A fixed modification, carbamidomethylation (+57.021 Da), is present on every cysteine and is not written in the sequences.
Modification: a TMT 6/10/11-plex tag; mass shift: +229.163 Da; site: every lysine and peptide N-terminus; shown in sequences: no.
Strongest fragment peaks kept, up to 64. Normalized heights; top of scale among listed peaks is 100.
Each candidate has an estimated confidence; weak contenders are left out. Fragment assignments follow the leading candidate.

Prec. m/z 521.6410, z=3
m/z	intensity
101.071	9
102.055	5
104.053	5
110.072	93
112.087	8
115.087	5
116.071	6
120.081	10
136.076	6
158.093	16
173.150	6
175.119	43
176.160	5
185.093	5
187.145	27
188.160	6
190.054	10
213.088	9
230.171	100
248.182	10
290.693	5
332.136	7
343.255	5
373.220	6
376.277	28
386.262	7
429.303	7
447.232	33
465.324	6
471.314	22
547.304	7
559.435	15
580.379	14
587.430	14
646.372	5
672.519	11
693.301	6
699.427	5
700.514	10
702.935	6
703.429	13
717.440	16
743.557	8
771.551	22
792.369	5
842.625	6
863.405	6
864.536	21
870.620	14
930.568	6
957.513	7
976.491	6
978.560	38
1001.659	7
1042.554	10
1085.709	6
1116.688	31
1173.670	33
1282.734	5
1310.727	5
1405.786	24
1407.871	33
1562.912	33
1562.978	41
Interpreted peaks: 175.119: y1 +R, 447.232: y4 +SQG, 693.301: y6 +MD, 792.369: y7 +V, 863.405: y8 +A, 976.491: y9 +L, 587.430: b1 +K, 700.514: b2 +L, 771.551: b3 +A, 870.620: b4 +V, 1001.659: b5 +M, 1116.688: b6 +D, 158.093: y1-NH3, 559.435: a1, 672.519: a2, 743.557: a3, 842.625: a4, 1562.912: precursor, 101.071: immonium Q, 104.053: immonium M, 112.087: immonium R-NH3, 230.171: intact tag
Top candidate: KLAVMDSQGR, 99%
Molecular formula: C61[13C]8H121N17[15N]2O19S
Monoisotopic mass: 1561.9016 Da
Precursor mass error: -0.3 ppm
Bond coverage: 7 of 9
Protein: Epidermal growth factor receptor kinase substrate 8-like protein 1 (EPS8L1, Q8TE68)
Residues: 61-70
Protein's organism: Homo sapiens
Precursor neutral mass: 1561.901 Da

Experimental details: Sampled organism(s): Homo sapiens. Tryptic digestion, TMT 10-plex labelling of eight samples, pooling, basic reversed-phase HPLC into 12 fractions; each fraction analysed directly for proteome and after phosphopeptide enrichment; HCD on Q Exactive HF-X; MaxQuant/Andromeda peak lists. Conditions of this sample: strain: iPSC line with NKX2-1 GFP and SFTPC tdTomato reporters; material: iPSC-derived alveolar epithelial type 2 cells; genotype: doxycycline-inducible KRAS G12D in AAVS1; extract: whole proteome; tmt mix: doxycycline vs vehicle. Digestion protease: trypsin. Spectrometer: Q Exactive HF-X. Peaks come from MaxQuant's processed lists, in which most multiply charged fragments are given as 1+.